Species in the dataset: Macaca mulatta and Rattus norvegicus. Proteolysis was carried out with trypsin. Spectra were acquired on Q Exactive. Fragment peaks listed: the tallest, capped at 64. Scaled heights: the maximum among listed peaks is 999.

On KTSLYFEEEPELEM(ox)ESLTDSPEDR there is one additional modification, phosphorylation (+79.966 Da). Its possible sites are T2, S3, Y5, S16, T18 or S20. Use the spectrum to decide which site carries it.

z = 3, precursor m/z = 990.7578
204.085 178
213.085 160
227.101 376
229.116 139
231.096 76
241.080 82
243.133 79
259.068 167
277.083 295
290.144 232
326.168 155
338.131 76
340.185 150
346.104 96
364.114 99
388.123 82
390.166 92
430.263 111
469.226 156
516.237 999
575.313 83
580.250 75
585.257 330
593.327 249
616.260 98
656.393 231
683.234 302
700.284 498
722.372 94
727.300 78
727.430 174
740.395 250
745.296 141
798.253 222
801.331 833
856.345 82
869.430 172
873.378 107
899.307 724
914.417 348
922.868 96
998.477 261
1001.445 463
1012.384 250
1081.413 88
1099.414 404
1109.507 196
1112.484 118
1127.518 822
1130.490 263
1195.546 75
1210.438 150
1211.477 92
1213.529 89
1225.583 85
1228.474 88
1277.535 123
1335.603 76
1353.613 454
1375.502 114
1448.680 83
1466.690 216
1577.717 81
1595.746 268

With the modification at S20, the peptide reads KTSLYFEEEPELEM(ox)ESLTDS(ph)PEDR. Take y5 at 683.234 and y6 at 798.253: this evidence fits S20 and not T18. Looking at y5 at 683.234, y7 at 899.307 and y8 at 1012.384, the match is with S20, not with S16. The signal assigned to y7 at 899.307, b9 at 1127.518 and b11 at 1353.613 is compatible with S20 and not with Y5.

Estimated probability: 99%
Fragment annotation:
mz,ion
290.144,y2
516.237,y4
683.234,y5
798.253,y6
899.307,y7
1012.384,y8
1099.414,y9
1228.474,y10
1375.502,y11
430.263,b4
593.327,b5
740.395,b6
869.430,b7
998.477,b8
1127.518,b9
1353.613,b11
1466.690,b12
1595.746,b13
585.257,y5-H3PO4
700.284,y6-H3PO4
801.331,y7-H3PO4
914.417,y8-H3PO4
1001.445,y9-H3PO4
1081.413,y9-H2O
1130.490,y10-H3PO4
1210.438,y10-H2O
1277.535,y11-H3PO4
873.378,y15-H3PO4++
575.313,b5-H2O
722.372,b6-H2O
1109.507,b9-H2O
1335.603,b11-H2O
1448.680,b12-H2O
1577.717,b13-H2O
227.101,EP internal
243.133,EL internal
277.083,EM(ox) internal
340.185,PEL internal
346.104,M(ox)ES-H2O internal
364.114,M(ox)ES internal
390.166,LEM(ox) internal
469.226,EPEL internal
616.260,PELEM(ox) internal